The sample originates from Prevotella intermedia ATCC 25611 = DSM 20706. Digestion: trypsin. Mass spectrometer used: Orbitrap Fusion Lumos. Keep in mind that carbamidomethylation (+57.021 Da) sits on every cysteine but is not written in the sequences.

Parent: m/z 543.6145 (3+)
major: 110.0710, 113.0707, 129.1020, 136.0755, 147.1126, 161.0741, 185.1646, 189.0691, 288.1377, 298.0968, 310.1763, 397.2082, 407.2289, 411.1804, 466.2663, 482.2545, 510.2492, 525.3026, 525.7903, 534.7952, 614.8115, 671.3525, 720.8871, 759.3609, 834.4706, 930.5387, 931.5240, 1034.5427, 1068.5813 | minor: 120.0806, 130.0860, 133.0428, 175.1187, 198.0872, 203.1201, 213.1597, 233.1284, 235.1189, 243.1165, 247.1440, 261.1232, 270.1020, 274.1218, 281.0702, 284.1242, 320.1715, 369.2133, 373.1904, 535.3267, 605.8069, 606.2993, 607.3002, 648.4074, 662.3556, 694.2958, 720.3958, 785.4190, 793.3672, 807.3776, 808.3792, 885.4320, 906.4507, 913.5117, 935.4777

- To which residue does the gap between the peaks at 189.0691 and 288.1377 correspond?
  Delta = 99.0686; match: valine (V) (residue mass 99.0684).

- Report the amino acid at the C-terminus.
  Lysine (K).

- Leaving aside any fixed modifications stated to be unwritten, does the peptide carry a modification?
  Yes, it carries deamidation on Q9.

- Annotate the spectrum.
  110.07 (imm(H)), 129.10 (y1-H2O), 130.09 (y1-NH3), 133.04 (imm(C(cam))), 136.08 (imm(Y)), 147.11 (y1), 161.07 (a2), 185.16 (int. VL-CO), 189.07 (b2), 213.16 (int. VL), 233.13 (int. PY-CO), 235.12 (int. HP), 261.12 (int. PY), 270.10 (int. CH-CO), 274.12 (int. LC), 284.12 (int. PGQ[+0.9840]), 288.14 (b3), 298.10 (int. CH), 310.18 (y2), 373.19 (int. VLC), 397.21 (int. PGQ[+0.9840]I), 407.23 (y3), 411.18 (int. LCH), 466.27 (y8++), 510.25 (int. VLCH), 525.30 (int. PGQ[+0.9840]IK), 534.80 (y9++), 535.33 (y4), 606.30 (y10-NH3++), 614.81 (y10++), 648.41 (y5), 671.35 (y11++), 720.89 (y12++), 834.47 (y7), 931.52 (y8), 1068.58 (y9)

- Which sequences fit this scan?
  GMVLCHPGQ[+0.9840]IKPYK
Posterior probability: 0.95